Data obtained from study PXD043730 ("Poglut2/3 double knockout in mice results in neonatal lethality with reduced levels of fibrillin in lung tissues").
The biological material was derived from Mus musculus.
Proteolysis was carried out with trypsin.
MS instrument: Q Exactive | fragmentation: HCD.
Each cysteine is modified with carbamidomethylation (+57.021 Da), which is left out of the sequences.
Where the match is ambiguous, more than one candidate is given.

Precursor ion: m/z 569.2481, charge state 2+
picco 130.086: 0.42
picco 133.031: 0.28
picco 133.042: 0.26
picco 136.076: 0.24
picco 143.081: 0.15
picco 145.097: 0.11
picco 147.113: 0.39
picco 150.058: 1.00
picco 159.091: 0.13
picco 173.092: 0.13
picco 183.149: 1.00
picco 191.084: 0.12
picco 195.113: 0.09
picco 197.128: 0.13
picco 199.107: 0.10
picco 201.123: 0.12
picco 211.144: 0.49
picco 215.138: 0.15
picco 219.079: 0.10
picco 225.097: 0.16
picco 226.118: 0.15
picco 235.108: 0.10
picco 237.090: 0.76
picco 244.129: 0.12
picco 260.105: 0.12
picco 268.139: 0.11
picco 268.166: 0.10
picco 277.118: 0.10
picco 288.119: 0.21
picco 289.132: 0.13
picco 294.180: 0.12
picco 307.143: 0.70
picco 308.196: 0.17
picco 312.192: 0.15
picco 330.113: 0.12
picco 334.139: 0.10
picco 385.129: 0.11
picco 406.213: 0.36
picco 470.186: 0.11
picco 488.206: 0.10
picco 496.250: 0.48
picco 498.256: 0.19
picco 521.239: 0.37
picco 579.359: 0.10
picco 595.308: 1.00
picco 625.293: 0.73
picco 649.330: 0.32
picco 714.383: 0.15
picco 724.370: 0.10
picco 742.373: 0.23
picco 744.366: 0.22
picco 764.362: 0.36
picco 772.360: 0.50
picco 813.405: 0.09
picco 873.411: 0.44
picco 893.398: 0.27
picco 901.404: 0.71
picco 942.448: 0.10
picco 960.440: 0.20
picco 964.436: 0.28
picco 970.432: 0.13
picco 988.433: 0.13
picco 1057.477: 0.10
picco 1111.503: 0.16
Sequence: [Gln->pyro-Glu]-QRIDEFESM - 99%
Modifications: cyclisation to pyroglutamate on the N-terminus
Precursor mass error: +0.7 ppm
Intensity explained: 33%
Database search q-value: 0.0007
What each peak is: 150.058 [y1], 219.079 [y2-H2O], 237.090 [y2], 268.139 [b2], 496.250 [b4], 625.293 [b5], 744.366 [a6], 772.360 [b6], 873.411 [a7], 901.404 [b7], 960.440 [a8], 970.432 [b8-H2O], 988.433 [b8]